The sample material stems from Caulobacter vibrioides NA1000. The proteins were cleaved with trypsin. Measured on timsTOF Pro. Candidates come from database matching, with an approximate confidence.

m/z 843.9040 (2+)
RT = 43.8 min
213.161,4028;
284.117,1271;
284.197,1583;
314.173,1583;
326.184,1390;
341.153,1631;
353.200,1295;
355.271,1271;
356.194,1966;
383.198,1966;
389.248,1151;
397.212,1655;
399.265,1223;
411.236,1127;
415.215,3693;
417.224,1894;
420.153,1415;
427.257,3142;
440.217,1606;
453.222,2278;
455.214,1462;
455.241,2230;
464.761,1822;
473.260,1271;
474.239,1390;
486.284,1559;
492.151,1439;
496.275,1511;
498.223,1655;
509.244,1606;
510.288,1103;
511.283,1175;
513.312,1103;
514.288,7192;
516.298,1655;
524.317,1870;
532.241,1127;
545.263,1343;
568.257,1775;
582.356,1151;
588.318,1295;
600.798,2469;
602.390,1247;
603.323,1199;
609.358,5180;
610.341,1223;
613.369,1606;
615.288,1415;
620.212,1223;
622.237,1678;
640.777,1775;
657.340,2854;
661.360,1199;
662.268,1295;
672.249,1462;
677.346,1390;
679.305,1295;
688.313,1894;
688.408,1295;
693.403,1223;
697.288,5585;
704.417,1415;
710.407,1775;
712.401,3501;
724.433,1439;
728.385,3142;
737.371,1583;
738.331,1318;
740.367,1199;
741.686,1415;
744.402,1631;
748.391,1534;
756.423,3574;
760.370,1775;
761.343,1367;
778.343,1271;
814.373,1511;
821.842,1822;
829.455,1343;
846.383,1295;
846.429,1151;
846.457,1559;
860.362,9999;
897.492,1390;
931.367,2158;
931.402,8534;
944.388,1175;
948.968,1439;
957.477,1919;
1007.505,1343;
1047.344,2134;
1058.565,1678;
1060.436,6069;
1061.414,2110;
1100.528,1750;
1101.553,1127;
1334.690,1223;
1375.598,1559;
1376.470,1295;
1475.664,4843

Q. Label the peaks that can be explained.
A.
860.36: y6
931.40: y7
514.29: b5
1060.44: y8
697.29: y5
609.36: b6-H2O
213.16: b2
756.42: b7
427.26: b4
453.22: y3
568.26: y4
314.17: internal LEA
1375.60: y11
496.28: b5-H2O
1101.55: b10-H2O

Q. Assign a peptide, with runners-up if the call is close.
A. VIVDSLEAYEDFMR
Confidence: 99%

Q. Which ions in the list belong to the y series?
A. y3, y4, y5, y6, y7, y8 and y11.

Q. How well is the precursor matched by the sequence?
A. That is an error of -2.1 ppm, since the calculated m/z is 843.9058.